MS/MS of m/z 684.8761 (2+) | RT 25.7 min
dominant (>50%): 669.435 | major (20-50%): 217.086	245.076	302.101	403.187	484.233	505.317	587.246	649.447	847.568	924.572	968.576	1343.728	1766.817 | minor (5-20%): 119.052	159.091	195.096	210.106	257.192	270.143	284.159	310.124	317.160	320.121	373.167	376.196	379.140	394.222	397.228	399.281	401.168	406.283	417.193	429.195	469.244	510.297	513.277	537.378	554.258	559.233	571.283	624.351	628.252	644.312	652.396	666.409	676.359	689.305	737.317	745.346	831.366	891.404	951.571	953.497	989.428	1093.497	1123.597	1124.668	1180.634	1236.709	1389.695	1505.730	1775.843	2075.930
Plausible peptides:
1. DEGVDAIPVKVLN (firm)
PTMs: none
Monoisotopic mass: 1367.7296 Da
Explained intensity: 35%
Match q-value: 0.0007
From protein: Plexin-B2 (PLXNB2, O15031)
Residues: 1471-1483
Taxon: Homo sapiens
Precursor neutral mass: 1367.738 Da
Ions assigned: y6+ at 669.435; y9+ at 968.576; y11+ at 1124.668; b2+ at 245.076; b3+ at 302.101; b4+ at 401.168; b6+ at 587.246; b11+ at 1123.597; b12+ at 1236.709; y6-NH3+ at 652.396; y9-NH3+ at 951.571; a2+ at 217.086; a4+ at 373.167; a6+ at 559.233; prec-NH3++ at 676.359; int(PVKVL) at 537.378

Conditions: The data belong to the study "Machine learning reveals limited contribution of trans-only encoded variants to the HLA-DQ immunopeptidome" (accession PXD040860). The sample material stems from Homo sapiens. Experimental condition: run type: fraction series; strain: IHW09075; material: HLA-homozygous B lymphoblastoid cells; medium: RPMI with 15% fetal bovine serum and sodium pyruvate; extract: HLA-DQ-bound peptides (SPVL3 antibody affinity eluate); fraction: RP-HPLC fraction 21. The analysis was done without digesting the sample with a protease. The peptides were measured on TripleTOF 5600.